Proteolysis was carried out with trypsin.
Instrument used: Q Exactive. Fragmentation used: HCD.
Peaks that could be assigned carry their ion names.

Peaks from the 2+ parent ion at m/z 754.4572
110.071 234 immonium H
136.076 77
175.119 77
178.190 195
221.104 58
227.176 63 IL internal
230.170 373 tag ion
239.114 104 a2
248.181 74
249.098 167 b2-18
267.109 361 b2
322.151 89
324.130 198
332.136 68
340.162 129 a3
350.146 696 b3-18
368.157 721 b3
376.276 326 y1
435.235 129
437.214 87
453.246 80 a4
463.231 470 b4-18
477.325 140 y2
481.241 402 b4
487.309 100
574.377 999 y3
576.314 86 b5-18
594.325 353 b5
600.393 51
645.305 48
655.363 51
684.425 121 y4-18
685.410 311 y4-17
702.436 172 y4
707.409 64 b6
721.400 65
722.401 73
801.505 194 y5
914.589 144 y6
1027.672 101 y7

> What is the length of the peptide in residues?
11 residues.

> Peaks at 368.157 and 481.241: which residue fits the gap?
The separation is 113.084, consistent with leucine or isoleucine (L/I) at residue mass 113.084.

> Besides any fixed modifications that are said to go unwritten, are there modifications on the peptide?
Yes - acetylation on the N-terminus and a TMT 6/10/11-plex tag on K11.

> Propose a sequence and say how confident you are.
[+42.0106]-SHTILLVQPTK[+229.1629] (firm)

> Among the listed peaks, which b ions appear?
b2, b3, b4, b5 and b6.